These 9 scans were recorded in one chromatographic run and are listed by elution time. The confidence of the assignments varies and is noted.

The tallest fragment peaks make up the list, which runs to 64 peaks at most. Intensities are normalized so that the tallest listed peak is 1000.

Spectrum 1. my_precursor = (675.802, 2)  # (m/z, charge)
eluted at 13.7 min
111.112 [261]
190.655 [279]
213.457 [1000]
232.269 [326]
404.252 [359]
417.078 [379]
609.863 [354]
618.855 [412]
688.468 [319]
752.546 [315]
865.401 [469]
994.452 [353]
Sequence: NNQESDC(+57.02)VSK(+42.01)K
How sure: highly likely
Lower-ranked matches: NNQESDC(+57.02)VSKK(+42.01) (less likely)
Annotation for the leading candidate: y3 404.252, y7 865.401, y8 994.452

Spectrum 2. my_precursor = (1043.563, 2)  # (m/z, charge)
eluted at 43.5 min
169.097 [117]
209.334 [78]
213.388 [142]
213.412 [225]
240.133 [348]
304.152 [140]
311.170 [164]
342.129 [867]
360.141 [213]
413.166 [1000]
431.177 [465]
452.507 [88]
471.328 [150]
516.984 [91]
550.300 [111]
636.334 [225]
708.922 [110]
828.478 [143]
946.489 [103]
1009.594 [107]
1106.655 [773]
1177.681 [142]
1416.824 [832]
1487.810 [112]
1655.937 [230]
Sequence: (+42.01)-SETAPAAPAAAPPAEK(+42.01)APVKK
How sure: highly likely
Annotation: int. AP 169.097, int. APA 240.133, int. APAA 311.170, b3-H2O 342.129, b3 360.141, b4-H2O 413.166, b4 431.177, y4 471.328, int. PPAEK(+42.01)A 636.334, y14²⁺ 708.922, y17²⁺ 828.478, y9 1009.594, y10 1106.655, y11 1177.681, y14 1416.824, y17 1655.937

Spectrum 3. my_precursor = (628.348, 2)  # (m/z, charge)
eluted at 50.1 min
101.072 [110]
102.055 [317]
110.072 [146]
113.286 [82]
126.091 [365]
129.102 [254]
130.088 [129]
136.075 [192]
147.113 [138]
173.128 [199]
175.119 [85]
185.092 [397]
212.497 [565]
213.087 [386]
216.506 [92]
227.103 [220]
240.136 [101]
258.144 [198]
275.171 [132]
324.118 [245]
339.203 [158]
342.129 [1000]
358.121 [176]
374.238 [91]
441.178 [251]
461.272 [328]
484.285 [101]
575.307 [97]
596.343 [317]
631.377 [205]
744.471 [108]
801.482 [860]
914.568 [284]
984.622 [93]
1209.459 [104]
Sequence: DPELGLK(+42.01)SVQK
How sure: almost certain
Annotation: imm. Q 101.072, imm. E 102.055, imm. K(ac)-NH3 126.091, y1-H2O 129.102, y1-NH3 130.088, y1 147.113, a2 185.092, b2 213.087, int. PE 227.103, y2-NH3 258.144, y2 275.171, b3-H2O 324.118, b3 342.129, y3 374.238, y4 461.272, y5 631.377, y7 801.482, y8 914.568

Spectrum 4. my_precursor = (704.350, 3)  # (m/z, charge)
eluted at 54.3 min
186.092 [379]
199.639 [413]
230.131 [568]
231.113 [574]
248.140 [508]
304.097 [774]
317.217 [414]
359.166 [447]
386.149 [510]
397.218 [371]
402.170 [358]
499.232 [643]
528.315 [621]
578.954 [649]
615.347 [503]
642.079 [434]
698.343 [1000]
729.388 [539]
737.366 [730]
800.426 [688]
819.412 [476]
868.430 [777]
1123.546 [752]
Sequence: QFTPC(+57.02)QLLADHANSPNK(+42.01)K
How sure: highly likely
Annotation: a2 248.140, y2 317.217, b3-H2O 359.166, int. PC(+57.02)Q 386.149, int. PC(+57.02)QL 499.232, y4 528.315, y15³⁺ 578.954, y5 615.347, precursor-H2O³⁺ 698.343, y6 729.388, y7 800.426, y14²⁺ 819.412, y10 1123.546

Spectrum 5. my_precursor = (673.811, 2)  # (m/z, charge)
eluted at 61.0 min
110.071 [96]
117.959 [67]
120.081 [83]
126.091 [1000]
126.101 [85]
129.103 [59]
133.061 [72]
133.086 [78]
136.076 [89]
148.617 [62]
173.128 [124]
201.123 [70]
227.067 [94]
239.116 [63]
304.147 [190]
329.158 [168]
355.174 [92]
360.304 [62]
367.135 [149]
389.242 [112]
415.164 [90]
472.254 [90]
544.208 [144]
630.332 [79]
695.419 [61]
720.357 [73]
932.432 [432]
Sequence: (+42.01)-SDK(+42.01)PDMAEIEK
How sure: highly likely
Annotation: imm. K(ac)-NH3 126.091, y1-H2O 129.103, b2-H2O 227.067, y3 389.242, y6 720.357, y8 932.432

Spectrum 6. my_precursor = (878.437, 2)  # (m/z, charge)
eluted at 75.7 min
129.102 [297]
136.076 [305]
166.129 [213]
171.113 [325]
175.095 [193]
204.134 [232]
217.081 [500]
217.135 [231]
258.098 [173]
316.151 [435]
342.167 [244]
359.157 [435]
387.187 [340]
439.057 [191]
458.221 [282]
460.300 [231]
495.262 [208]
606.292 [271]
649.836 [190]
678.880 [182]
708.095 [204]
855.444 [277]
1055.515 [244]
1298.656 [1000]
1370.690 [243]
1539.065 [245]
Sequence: TDVAAPFGGFK(+42.01)QSGFGK
How sure: highly likely
Annotation: y1-H2O 129.102, int. VA 171.113, y2 204.134, b2 217.081, b3 316.151, b4 387.187, b5 458.221, y5 495.262, y6-NH3 606.292, y12²⁺ 649.836, y12 1298.656

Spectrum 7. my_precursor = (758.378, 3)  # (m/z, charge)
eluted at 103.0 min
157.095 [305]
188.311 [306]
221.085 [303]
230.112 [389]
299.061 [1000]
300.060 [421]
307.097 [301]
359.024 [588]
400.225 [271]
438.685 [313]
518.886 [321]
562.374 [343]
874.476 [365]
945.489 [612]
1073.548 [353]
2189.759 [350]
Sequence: TQLEELEDELQATEDAK(+42.01)LR
How sure: about even
Annotation: b2 230.112, y7 874.476, y8 945.489, y9 1073.548

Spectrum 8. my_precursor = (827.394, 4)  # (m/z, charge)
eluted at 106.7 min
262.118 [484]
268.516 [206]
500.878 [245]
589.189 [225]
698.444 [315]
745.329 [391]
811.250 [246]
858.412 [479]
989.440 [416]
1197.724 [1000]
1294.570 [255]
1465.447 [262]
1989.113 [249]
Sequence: HQSTSFGLMLTSYIASC(+57.02)WNHDGDPVELLK
How sure: about even
Annotation: b5-H2O²⁺ 262.118, y6 698.444, b7 745.329, b8 858.412, b9 989.440

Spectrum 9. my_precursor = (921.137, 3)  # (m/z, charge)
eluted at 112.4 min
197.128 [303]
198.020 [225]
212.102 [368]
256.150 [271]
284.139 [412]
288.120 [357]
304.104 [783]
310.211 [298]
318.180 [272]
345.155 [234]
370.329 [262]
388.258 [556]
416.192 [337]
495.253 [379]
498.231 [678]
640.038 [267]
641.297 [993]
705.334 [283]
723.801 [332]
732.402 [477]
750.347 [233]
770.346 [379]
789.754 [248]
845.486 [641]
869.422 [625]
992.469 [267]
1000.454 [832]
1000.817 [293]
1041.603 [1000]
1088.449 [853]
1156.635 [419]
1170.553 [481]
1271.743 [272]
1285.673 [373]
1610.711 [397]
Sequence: EEPWVDPNSPVLLEDPVLC(+57.02)ALAK(+42.01)K
How sure: highly likely
Lower-ranked matches: EEPWVDPNSPVLLEDPVLC(+57.02)ALAKK(+42.01) (less likely)
Annotation for the leading candidate: int. PVL 310.211, int. LC(+57.02)A 345.155, y3 388.258, int. C(+57.02)ALA 416.192, int. PNSPV 495.253, int. PWVD 498.231, b5 641.297, y6 732.402, y7 845.486, y9 1041.603, y10 1156.635, y11 1285.673

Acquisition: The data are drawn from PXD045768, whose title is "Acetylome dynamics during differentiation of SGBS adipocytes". The sample derives from Homo sapiens. Sample conditions: strain: SGBS; material: differentiating adipocytes (cells); treatment: adipogenic differentiation; extract: acetyl-lysine immunoaffinity enriched peptides. Digested with trypsin. The instrument in this experiment was Q Exactive HF.